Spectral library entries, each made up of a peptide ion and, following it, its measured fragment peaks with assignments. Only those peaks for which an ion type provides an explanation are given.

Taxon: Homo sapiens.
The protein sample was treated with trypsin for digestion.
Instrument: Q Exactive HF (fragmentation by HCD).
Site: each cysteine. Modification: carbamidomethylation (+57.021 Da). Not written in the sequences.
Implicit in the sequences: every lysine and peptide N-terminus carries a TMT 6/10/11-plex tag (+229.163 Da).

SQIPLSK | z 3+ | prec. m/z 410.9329
- 183.149 [19] <IP-CO internal>
- 211.144 [3] <IP internal>
- 230.170 [28] <whole tag>
- 289.207 [6] <a1>
- 317.202 [35] <b1>
- 337.226 [1] <y4^2>
- 376.276 [16] <y1>
- 417.266 [29] <a2>
- 427.250 [12] <b2-H2O>
- 445.261 [100] <b2>
- 445.295 [2] <y2-H2O>
- 463.308 [65] <y2>
- 530.350 [20] <a3>
- 558.345 [31] <b3>
- 558.380 [3] <y3-H2O>
- 576.392 [23] <y3>
- 655.435 [2] <y4-H2O>
- 673.445 [15] <y4>
P(correct): 0.99

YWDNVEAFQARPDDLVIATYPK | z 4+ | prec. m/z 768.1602
- 120.081 [23] <imm F>
- 136.076 [43] <imm Y>
- 157.133 [3] <IA-CO internal>
- 159.092 [5] <imm W>
- 185.128 [3] <IA internal>
- 230.170 [47] <whole tag>
- 237.168 [11] <y2^2>
- 328.114 [5] <PDD internal>
- 365.239 [3] <a1>
- 376.276 [38] <y1>
- 393.233 [10] <b1>
- 473.328 [100] <y2>
- 579.313 [4] <b2>
- 636.392 [6] <y3>
- 694.340 [18] <b3>
- 737.439 [6] <y4>
- 805.401 [4] <b11^2>
- 808.383 [12] <b4>
- 808.475 [3] <y5>
- 907.451 [7] <b5>
- 911.441 [13] <b13^2>
- 960.446 [3] <b14-NH3^2>
- 968.955 [64] <b14^2>
- 1025.498 [18] <b15^2>
- 1036.492 [6] <b6>
- 1075.032 [13] <b16^2>
- 1107.529 [4] <b7>
- 1254.597 [3] <b8>
P(correct): 0.99

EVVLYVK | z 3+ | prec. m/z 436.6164
- 136.076 [100] <imm Y>
- 230.170 [30] <whole tag>
- 331.218 [11] <a1>
- 359.213 [62] <b1>
- 359.248 [3] <y1-NH3>
- 376.276 [86] <y1>
- 430.286 [23] <a2>
- 458.281 [97] <b2>
- 475.344 [51] <y2>
- 529.355 [17] <a3>
- 557.350 [90] <b3>
- 638.408 [20] <y3>
- 642.439 [5] <a4>
- 670.434 [30] <b4>
- 751.492 [2] <y4>
P(correct): 0.99

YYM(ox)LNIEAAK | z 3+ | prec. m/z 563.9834
- 136.076 [25] <imm Y>
- 200.139 [9] <LN-CO internal>
- 228.134 [8] <LN internal>
- 230.170 [86] <whole tag>
- 365.239 [14] <a1>
- 376.276 [78] <y1>
- 393.233 [35] <b1>
- 447.313 [44] <y2>
- 518.350 [56] <y3>
- 528.302 [16] <a2>
- 556.297 [100] <b2>
- 629.381 [11] <y4-H2O>
- 639.334 [29] <b3-CH4SO>
- 647.392 [31] <y4>
- 703.332 [64] <b3>
- 752.417 [7] <b4-CH4SO>
- 760.475 [5] <y5>
- 788.422 [4] <a4>
- 816.415 [11] <b4>
- 866.461 [18] <b5-CH4SO>
- 930.459 [11] <b5>
P(correct): 0.99